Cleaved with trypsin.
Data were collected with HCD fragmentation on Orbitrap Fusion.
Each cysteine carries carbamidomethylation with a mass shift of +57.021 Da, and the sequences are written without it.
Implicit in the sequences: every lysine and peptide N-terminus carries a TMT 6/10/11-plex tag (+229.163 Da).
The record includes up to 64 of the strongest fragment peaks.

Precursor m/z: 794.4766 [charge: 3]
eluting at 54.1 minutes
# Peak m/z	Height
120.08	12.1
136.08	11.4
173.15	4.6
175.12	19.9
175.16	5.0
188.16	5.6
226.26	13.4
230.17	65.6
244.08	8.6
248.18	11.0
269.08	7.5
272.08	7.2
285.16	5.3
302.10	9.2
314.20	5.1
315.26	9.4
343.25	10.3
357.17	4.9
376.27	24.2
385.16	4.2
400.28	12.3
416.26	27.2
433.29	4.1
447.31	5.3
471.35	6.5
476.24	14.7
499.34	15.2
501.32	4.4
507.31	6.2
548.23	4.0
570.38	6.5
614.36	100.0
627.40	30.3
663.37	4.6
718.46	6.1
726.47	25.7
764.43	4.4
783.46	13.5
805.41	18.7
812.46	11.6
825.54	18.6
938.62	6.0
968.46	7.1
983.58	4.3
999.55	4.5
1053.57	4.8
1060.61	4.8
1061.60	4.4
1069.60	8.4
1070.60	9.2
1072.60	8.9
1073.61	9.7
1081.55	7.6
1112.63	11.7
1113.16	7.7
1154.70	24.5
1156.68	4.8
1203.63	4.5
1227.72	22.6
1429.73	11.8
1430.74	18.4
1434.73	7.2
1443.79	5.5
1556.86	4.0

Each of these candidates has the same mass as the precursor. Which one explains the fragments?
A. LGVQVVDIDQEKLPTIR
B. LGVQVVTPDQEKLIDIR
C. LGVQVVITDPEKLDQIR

Option C. Matched b and y ions per candidate: 8 for A, 8 for B and 16 for C.

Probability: 0.99
Fragment matches:
mz,ion
175.12,y1
416.26,y3
501.32,y6^2
1227.72,y8
614.36,y8^2
1443.79,y10
1556.86,y11
343.25,b1
400.28,b2
499.34,b3
627.40,b4
726.47,b5
825.54,b6
938.62,b7
1154.70,b9
983.58,b14^2
315.26,a1
471.35,a3
285.16,internal-GVQ
314.20,internal-VIT
230.17,tag ion